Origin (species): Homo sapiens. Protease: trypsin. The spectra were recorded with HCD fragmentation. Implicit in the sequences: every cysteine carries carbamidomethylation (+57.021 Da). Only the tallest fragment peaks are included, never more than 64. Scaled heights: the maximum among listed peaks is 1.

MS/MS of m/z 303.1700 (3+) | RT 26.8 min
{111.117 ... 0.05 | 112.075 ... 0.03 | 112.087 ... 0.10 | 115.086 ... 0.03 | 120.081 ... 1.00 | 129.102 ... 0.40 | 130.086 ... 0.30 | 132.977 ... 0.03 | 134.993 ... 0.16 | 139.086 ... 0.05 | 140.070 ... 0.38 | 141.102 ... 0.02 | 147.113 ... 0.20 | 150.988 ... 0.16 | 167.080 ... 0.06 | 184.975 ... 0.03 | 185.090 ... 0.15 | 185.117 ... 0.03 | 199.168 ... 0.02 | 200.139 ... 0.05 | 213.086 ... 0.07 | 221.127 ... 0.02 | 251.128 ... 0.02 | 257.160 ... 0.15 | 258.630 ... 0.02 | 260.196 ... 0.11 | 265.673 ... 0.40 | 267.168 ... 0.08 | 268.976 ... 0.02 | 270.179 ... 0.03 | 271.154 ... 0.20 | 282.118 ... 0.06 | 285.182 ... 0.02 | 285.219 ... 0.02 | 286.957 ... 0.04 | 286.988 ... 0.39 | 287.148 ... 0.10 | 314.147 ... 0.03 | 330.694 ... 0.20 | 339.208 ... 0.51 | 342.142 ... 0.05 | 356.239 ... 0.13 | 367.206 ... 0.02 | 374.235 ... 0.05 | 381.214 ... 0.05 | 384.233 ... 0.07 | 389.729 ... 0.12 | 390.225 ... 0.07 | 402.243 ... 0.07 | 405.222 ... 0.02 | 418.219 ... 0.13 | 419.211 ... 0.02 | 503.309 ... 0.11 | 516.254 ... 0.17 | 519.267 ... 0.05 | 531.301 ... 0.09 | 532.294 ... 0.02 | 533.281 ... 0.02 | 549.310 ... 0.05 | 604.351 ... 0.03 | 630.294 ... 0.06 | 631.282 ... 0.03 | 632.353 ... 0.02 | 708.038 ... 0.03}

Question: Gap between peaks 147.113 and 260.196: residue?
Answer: Gap: 113.083 | Match: leucine or isoleucine (L/I) | Residue mass: 113.084

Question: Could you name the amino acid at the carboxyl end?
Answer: K, lysine.

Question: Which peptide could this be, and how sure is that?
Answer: ETFRNLK
Match confidence: 0.99

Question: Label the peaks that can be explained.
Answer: immonium R-NH3 (112.09), immonium F (120.08), y_1-H2O (129.10), y_1-NH3 (130.09), y_1 (147.11), b_2-H2O (213.09), y_4-NH3++ (257.16), b_4-H2O++ (258.63), y_2 (260.20), y_4++ (265.67), y_5-NH3++ (330.69), y_5++ (339.21), y_3 (374.24), y_6-NH3++ (381.21), internal RNL (384.23), y_6++ (389.73), internal TFR (405.22), internal FRN (418.22), b_4-H2O (516.25), internal TFRN (519.27), internal FRNL (531.30), b_5-H2O (630.29), b_5-NH3 (631.28)

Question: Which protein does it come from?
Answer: Caspase-3 (CASP3, P42574), residues 76 to 82.

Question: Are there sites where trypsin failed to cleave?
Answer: Cleavage did not occur after R4; the total is 1.

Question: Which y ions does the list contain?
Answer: y1, y2, y3, y4, y5 and y6.